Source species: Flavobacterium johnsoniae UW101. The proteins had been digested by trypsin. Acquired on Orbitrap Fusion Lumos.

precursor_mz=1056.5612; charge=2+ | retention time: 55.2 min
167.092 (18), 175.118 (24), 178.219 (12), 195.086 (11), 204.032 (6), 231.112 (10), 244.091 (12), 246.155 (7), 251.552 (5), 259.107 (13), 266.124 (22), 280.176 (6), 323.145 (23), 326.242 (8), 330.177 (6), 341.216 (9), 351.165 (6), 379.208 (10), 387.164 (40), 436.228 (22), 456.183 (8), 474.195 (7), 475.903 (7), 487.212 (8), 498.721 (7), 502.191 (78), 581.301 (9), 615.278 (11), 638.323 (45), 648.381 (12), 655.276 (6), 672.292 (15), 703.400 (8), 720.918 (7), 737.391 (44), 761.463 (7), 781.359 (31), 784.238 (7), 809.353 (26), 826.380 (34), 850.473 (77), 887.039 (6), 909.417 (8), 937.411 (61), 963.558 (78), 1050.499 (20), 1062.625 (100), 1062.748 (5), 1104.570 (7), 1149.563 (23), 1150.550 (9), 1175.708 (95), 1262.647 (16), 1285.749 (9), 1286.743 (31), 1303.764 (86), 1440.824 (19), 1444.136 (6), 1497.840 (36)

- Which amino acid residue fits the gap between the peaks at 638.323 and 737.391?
  The gap comes to 99.068. The residue that fits is valine (V), residue mass 99.068.

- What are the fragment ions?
  167.092 (int. GH-CO); 175.118 (y_1+); 195.086 (int. GH); 231.112 (a_2+); 244.091 (int. QD); 246.155 (y_2+); 259.107 (b_2+); 266.124 (int. HQ); 323.145 (int. GHQ); 326.242 (int. IVI); 330.177 (y_3-NH3+); 341.216 (int. QIV); 379.208 (int. HQI); 387.164 (b_3+); 436.228 (int. LGHQ); 474.195 (a_4+); 502.191 (b_4+); 581.301 (y_5+); 615.278 (b_5+); 638.323 (y_6+); 672.292 (b_6+); 720.918 (y_13++); 737.391 (y_7+); 781.359 (a_7+); 809.353 (b_7+); 850.473 (y_8+); 909.417 (a_8+); 937.411 (b_8+); 963.558 (y_9+); 1050.499 (b_9+); 1062.625 (y_10+); 1149.563 (b_10+); 1175.708 (y_11+); 1262.647 (b_11+); 1285.749 (y_12-H2O+); 1286.743 (y_12-NH3+); 1303.764 (y_12+); 1440.824 (y_13+); 1497.840 (y_14+)

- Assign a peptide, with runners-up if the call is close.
  (-17.03)-QFQDLGHQIVILVGSFTAR (0.99)

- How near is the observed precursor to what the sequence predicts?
  Since the calculated m/z is 1056.5655, the error works out to -4.0 ppm.